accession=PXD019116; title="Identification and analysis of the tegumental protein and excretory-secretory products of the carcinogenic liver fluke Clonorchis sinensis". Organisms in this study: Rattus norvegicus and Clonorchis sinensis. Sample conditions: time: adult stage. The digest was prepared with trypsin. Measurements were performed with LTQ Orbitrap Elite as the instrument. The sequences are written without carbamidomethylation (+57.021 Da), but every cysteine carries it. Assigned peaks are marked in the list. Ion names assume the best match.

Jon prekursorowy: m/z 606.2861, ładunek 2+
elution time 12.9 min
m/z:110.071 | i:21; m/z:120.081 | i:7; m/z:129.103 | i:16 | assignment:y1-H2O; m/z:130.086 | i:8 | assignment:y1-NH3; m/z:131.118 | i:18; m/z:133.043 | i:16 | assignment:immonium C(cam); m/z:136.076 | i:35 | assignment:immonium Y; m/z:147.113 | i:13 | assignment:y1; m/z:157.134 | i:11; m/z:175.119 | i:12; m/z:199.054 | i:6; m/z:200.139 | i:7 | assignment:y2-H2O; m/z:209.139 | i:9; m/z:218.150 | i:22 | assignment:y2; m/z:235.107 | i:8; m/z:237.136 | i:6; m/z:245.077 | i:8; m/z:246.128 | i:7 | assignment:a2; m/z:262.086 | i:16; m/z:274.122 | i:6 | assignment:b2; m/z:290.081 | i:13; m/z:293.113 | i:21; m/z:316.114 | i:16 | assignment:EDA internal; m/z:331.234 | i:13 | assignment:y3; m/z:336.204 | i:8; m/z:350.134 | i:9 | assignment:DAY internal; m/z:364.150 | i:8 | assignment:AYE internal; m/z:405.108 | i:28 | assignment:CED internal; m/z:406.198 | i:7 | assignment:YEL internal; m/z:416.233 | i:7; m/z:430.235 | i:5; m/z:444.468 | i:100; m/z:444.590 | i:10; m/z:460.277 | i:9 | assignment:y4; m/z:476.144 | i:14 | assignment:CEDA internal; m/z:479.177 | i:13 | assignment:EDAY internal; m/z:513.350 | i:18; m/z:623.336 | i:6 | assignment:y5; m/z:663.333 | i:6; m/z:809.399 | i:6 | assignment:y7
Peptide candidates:
1. ICEDAYELAK, near certain, 99%
Modified residues: only the fixed ones
Theoretical neutral mass: 1210.5540 Da
Precursor error: +3.0 ppm
Backbone bonds with an ion: 7 of 9
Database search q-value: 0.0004
Order not fixed by the main ion series: I1-C2, D4-A5